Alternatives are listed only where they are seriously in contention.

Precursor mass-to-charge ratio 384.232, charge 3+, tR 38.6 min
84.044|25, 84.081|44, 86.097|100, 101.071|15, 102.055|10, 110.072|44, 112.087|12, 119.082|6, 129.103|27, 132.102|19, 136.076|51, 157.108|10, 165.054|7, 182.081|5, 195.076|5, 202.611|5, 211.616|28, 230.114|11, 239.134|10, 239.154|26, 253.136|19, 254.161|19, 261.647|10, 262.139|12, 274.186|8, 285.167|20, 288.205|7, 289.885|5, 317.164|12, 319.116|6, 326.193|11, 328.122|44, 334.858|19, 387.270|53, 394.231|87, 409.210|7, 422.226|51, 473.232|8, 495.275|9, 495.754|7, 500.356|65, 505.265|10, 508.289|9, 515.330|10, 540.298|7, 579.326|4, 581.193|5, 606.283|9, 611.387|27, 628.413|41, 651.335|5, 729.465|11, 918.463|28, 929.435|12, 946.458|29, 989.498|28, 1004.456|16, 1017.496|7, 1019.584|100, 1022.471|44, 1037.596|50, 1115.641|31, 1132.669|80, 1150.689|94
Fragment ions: 132.102 [y1 +L] | 288.205 [y2 +R] | 387.270 [y3 +V] | 500.356 [y4 +I] | 628.413 [y5 +Q] | 729.465 [y6 +T] | 285.167 [b2 +RQ] | 422.226 [b3 +H] | 211.616 [b3^2+] | 262.139 [b4^2+ +T] | 651.335 [b5 +Q] | 1019.584 [b8 +IVR] | 611.387 [y5-NH3] | 202.611 [b3-H2O^2+] | 505.265 [b4-H2O] | 253.136 [b4-H2O^2+] | 317.164 [b5-H2O^2+] | 394.231 [a3] | 230.114 [internal-TQ] | 84.044 [imm. Q-NH3] | 86.097 [imm. L/I] | 101.071 [imm. Q] | 110.072 [imm. H] | 112.087 [imm. R-NH3]
Suggested sequence: RQHTQIVRL
Confidence: 99%
Formula: C49H87N19O13
Theoretical neutral mass: 1149.6731 Da
Backbone bonds with an ion: 7 of 8
Precursor neutral mass: 1149.674 Da

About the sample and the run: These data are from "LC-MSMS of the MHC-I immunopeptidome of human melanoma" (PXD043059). Sample organism: Homo sapiens. Conditions of this sample: extract: MHC class I immunoprecipitated peptides. Protease treatment was omitted before the peptides were measured. Which instrument? orbitrap.